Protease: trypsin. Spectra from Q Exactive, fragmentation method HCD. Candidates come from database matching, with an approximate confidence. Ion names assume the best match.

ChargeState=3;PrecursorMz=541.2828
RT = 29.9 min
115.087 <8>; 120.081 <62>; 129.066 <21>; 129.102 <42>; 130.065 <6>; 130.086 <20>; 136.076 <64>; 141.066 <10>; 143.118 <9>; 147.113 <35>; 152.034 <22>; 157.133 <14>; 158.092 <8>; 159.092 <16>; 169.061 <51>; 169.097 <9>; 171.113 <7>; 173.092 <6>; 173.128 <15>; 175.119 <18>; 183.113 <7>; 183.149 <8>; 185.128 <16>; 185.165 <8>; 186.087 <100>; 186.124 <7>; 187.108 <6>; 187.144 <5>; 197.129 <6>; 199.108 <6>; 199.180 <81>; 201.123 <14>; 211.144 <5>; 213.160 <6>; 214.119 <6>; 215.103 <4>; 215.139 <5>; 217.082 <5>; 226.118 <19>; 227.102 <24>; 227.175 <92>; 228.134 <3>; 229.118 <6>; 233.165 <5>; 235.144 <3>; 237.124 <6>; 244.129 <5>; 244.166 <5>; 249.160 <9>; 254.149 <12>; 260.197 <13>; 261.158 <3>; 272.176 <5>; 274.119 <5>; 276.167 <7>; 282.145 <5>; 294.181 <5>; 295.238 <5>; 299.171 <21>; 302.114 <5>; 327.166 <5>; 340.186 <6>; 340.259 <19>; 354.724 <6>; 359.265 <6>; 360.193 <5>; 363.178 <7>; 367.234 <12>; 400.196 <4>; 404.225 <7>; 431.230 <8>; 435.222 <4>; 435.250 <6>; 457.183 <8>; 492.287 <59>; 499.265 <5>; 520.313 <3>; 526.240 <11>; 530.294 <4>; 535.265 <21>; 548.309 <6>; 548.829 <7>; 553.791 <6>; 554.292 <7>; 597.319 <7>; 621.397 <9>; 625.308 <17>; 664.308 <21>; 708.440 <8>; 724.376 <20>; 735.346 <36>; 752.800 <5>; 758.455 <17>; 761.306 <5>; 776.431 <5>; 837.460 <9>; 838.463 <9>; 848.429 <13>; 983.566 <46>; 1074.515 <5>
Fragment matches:
immonium Y	136.076
a2	157.133
y1-NH3	158.092
y1	175.119
b2	185.128
y2	276.167
b4-H2O	367.234
y3	404.225
a5	520.313
b5-H2O	530.294
y4	535.265
b5	548.309
y5	664.308
y6	735.346
y7	848.429
y9	1074.515
Matches:
1. LAVTYPEIAEMQTR, 99%
Modifications: none
Elemental formula: C71H116N18O23S
Calculated mass: 1620.8181 Da
Error: +5.2 ppm
Backbone bonds with an ion: 9 of 13
Neutral mass: 1620.827 Da
Stretches of unproven order: L1-A2, V3-Y5, P6-E7